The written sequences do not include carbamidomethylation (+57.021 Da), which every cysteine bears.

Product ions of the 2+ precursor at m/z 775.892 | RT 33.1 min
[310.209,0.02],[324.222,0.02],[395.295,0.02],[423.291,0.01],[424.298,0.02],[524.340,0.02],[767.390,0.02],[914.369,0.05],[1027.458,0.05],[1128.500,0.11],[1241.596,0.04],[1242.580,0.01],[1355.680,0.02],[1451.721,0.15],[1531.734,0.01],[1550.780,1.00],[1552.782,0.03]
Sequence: VPLITIDDESFSSK
Confidence: highly likely, 90%
Could also be: none
PTMs: none
Chemical formula: C69H111N15O25
Theoretical neutral mass: 1549.7876 Da
Matched intensity: 92%
Residues whose order the peaks leave open: P2-L3, D7-K14
Marked peaks: b3 = 310.209, b4 = 423.291, b5 = 524.340, prec-17^2+ = 767.390, y8 = 914.369, y9 = 1027.458, y10 = 1128.500, y11 = 1241.596, y13 = 1451.721, prec = 1550.780

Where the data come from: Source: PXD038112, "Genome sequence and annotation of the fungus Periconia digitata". Taxon: Periconia digitata. Conditions of this sample: strain: Y3 (CNCM I-4278); material: mycelium. Proteins were subjected to digestion with trypsin. Instrument = timsTOF Pro.